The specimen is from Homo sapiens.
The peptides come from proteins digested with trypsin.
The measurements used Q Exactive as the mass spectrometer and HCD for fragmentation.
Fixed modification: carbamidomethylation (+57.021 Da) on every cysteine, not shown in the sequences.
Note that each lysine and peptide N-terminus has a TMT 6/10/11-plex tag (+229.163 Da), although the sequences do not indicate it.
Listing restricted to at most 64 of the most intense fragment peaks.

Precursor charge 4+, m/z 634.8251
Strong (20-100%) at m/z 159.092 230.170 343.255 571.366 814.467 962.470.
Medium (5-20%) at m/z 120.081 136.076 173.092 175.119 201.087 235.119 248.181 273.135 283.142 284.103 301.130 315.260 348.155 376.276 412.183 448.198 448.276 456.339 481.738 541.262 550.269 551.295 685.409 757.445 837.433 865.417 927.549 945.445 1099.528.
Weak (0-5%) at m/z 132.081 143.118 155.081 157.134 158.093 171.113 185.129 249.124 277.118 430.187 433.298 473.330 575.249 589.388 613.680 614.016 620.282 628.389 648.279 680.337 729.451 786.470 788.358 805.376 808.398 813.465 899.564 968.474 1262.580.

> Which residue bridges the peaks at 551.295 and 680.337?
The gap is 129.042, which matches glutamate (E), residue mass 129.043.

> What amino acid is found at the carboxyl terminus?
Arginine, symbol R.

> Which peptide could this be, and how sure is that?
LIDWGLAEFYHPGQEYNVR (prob. 99%)

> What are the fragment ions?
y8 at 962.470, b3 at 571.366, b5 at 814.467, tag ion at 230.170, b1 at 343.255, Imm-W at 159.092, b2 at 456.339, Imm-F at 120.081, y7 at 865.417, a1 at 315.260, b4 at 757.445, Imm-Y at 136.076, internal-AE at 201.087, y9 at 1099.528, y4 at 551.295, y9-H2O++ at 541.262, y1 at 175.119, internal-YH at 301.130, internal-PGQ at 283.142, internal-FYH at 448.198, internal-YH-CO at 273.135, y8-NH3 at 945.445, y9++ at 550.269, internal-AEF at 348.155, internal-AE-CO at 173.092, internal-HP at 235.119, y8++ at 481.738, b6 at 927.549, internal-PGQE at 412.183, internal-GL-CO at 143.118, y5 at 680.337, internal-LA at 185.129, internal-EF-CO at 249.124, y6 at 808.398, internal-LA-CO at 157.134, y1-NH3 at 158.093, a4 at 729.451, internal-GL at 171.113, internal-EF at 277.118, a5 at 786.470, internal-PG at 155.081, internal-PGQEY at 575.249, y13++ at 805.376